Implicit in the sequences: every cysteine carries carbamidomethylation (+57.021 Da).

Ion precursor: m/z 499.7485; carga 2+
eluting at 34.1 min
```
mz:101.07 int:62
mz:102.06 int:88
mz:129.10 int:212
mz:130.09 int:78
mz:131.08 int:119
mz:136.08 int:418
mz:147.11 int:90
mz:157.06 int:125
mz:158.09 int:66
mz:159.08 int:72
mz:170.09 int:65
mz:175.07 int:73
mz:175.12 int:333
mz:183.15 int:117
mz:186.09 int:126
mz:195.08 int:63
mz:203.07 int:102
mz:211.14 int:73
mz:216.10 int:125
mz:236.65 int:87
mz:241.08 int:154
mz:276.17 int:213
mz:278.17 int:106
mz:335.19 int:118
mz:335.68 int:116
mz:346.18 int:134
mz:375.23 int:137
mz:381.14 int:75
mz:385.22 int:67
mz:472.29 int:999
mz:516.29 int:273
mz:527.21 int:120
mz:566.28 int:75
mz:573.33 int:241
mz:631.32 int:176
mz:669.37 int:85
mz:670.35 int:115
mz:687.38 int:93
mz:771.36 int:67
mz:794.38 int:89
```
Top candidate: [Gln->pyro-Glu]-QEANTPVTR (99%)
Calculated monoisotopic mass: 997.4829 Da
From protein: Arrestin domain-containing protein 5 (ARRDC5, A6NEK1)
Precursor neutral mass: 997.482 Da
Identified fragments:
| m/z | ion |
|---|---|
| 101.07 | immonium Q |
| 102.06 | immonium E |
| 158.09 | y1-NH3 |
| 175.12 | y1 |
| 186.09 | AN internal |
| 216.10 | NT internal |
| 236.65 | y4 2+ |
| 241.08 | b2 |
| 276.17 | y2 |
| 278.17 | y5-H2O 2+ |
| 335.19 | y6-H2O 2+ |
| 335.68 | y6-NH3 2+ |
| 375.23 | y3 |
| 472.29 | y4 |
| 527.21 | b5 |
| 573.33 | y5 |
| 669.37 | y6-H2O |
| 670.35 | y6-NH3 |
| 687.38 | y6 |

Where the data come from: Sample species: Homo sapiens. Part of the Human Proteome Project chromosome-centric effort to find missing proteins in ejaculated human spermatozoa. Sperm proteins were fractionated and analysed by shotgun LC-MS/MS, with candidate missing proteins validated by targeted LC-SRM and antibody-based methods. The sample: material: ejaculated spermatozoa. Enzymatic digestion was performed using trypsin. Tandem mass spectra were obtained by HCD.